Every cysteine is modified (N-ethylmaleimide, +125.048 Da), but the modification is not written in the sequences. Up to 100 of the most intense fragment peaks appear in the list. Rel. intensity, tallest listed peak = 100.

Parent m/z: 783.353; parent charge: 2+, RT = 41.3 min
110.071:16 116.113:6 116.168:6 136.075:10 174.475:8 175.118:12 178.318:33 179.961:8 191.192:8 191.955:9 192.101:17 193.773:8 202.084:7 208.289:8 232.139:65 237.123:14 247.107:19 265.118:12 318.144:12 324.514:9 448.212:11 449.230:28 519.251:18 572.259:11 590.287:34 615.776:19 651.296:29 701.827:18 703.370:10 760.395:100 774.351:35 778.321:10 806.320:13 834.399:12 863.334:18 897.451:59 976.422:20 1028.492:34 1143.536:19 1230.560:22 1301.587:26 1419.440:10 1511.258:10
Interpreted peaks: y1 +R 175.118; y2 +G 232.139; y4 +TD 448.212; y5 +A 519.251; y6 +A 590.287; y7 +I 703.370; y8 +G 760.395; y9 +H 897.451; y9++ 449.230; y10 +M 1028.492; y11 +D 1143.536; y11++ 572.259; y12 +S 1230.560; y12++ 615.776; y13 +A 1301.587; y13++ 651.296; y14++ +T 701.827; b2 +YT 265.118; b7 806.320; b8 +G 863.334; b9 +I 976.422; b2-H2O 247.107; b3-H2O 318.144; a2 237.123; a7 778.321; parent-H2O++ 774.351; immonium H 110.071; immonium Y 136.075
Sequences that fit:
  YTASDMHGIAATDGR, probability 99%
Mods: none | Formula: C64H100N20O24S | Monoisotopic mass: 1564.6940 Da | Intensity explained: 81% | Backbone bonds with an ion: 13 of 14 | Termini: one end was not made by the enzyme | Order not shown by the fragments: T12-D13

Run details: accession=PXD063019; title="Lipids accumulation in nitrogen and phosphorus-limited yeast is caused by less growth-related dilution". The study covers Yarrowia lipolytica and Rhodotorula toruloides. The digestion used trypsin. The experiment used HCD for fragmentation.